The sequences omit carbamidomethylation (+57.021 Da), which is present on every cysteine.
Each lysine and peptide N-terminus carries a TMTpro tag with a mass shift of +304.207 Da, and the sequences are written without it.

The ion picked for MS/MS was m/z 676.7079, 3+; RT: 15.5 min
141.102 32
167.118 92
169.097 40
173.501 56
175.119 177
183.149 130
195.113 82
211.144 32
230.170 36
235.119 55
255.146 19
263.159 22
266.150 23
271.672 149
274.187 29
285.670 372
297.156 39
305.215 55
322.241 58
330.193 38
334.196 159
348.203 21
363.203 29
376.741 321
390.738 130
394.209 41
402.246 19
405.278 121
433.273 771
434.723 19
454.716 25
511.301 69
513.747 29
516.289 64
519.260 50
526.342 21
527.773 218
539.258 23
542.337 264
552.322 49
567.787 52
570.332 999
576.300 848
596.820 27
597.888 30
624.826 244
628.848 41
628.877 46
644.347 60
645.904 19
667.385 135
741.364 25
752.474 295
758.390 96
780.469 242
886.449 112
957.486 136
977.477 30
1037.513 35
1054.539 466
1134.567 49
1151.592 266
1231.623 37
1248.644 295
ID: QHPLPPPAQNQNQVR
Chance of being right: 0.99
Modified residues: only the fixed ones; Molecular formula: C82[13C]7H143N27[15N]2O25; Calculated mass: 2027.0985 Da; Backbone bonds with an ion: 14 of 14; Source protein: Zyxin (Zyx, D4A7U1); Measured neutral mass: 2027.102 Da; Stretches of unproven order: none
Annotated peaks: 175.119 = y1 | 274.187 = y2 | 402.246 = y3 | 516.289 = y4 | 644.347 = y5 | 758.390 = y6 | 886.449 = y7 | 957.486 = y8 | 1054.539 = y9 | 527.773 = y9++ | 1151.592 = y10 | 576.300 = y10++ | 1248.644 = y11 | 624.826 = y11++ | 433.273 = b1 | 570.332 = b2 | 285.670 = b2++ | 667.385 = b3 | 334.196 = b3++ | 780.469 = b4 | 390.738 = b4++ | 741.364 = y6-NH3 | 1037.513 = y9-NH3 | 519.260 = y9-NH3++ | 1134.567 = y10-NH3 | 567.787 = y10-NH3++ | 1231.623 = y11-NH3 | 552.322 = b2-H2O | 405.278 = a1 | 542.337 = a2 | 752.474 = a4 | 141.102 = internal PA-CO | 167.118 = internal PP-CO | 169.097 = internal PA | 183.149 = internal PL-CO | 195.113 = internal PP | 211.144 = internal PL | 235.119 = internal HP | 266.150 = internal PPA | 297.156 = internal PAQ | 348.203 = internal HPL | 363.203 = internal PPPA | 394.209 = internal PPAQ | 539.258 = internal PAQNQ | 305.215 = tag ion

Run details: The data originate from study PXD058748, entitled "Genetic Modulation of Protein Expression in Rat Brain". The sample material stems from Rattus norvegicus. Recorded for this sample: material: whole brain. The proteins were cleaved with trypsin. Fragment spectra were generated by HCD and measured on Orbitrap Fusion.